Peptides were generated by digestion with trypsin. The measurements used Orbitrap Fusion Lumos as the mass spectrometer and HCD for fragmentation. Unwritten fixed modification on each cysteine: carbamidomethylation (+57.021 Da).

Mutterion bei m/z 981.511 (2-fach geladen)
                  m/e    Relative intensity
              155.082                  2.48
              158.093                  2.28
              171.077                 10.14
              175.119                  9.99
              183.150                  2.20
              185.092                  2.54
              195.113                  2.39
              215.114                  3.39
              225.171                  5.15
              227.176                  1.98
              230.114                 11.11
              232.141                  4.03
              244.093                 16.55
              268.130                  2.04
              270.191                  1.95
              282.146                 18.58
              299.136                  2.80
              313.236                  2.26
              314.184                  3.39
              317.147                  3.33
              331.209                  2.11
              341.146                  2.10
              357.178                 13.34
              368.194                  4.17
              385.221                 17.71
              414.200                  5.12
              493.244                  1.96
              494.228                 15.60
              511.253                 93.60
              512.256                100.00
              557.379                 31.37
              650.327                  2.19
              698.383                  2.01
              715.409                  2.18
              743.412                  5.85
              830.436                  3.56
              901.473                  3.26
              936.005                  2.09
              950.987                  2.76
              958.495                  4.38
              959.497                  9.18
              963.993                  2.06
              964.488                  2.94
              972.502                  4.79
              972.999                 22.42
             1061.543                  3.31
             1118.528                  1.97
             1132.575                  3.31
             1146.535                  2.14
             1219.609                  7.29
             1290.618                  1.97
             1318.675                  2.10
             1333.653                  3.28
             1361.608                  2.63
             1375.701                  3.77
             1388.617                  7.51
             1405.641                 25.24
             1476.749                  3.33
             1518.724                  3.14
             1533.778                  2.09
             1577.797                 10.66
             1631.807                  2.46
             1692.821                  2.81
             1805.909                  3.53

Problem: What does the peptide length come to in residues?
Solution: It has 19 residues.

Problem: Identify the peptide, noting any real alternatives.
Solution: RLN[Deamidated]TTGVSAGCTADLLVGR 0.99

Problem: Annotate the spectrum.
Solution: 175.119 is y1 | 232.141 is y2 | 331.209 is y3 | 557.379 is y5 | 1061.543 is y10 | 1132.575 is y11 | 1219.609 is y12 | 1318.675 is y13 | 1375.701 is y14 | 1476.749 is y15 | 1577.797 is y16 | 1692.821 is y17 | 1805.909 is y18 | 270.191 is b2 | 385.221 is b3 | 743.412 is b7 | 830.436 is b8 | 901.473 is b9 | 958.495 is b10 | 1118.528 is b11 | 1290.618 is b13 | 1405.641 is b14 | 1518.724 is b15 | 1631.807 is b16 | 158.093 is y1-NH3 | 215.114 is y2-NH3 | 314.184 is y3-NH3 | 368.194 is b3-NH3 | 1388.617 is b14-NH3 | 715.409 is a7 | 972.502 is precursor-H2O(2+) | 972.999 is precursor-NH3(2+)

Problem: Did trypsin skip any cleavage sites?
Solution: 1 altogether: after R1.

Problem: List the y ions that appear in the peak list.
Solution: y1, y2, y3, y5, y10, y11, y12, y13, y14, y15, y16, y17 and y18.

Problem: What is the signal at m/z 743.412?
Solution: Ion b7 is the peak at m/z 743.412: the first 7 residues (RLNTTGV), charge 1+.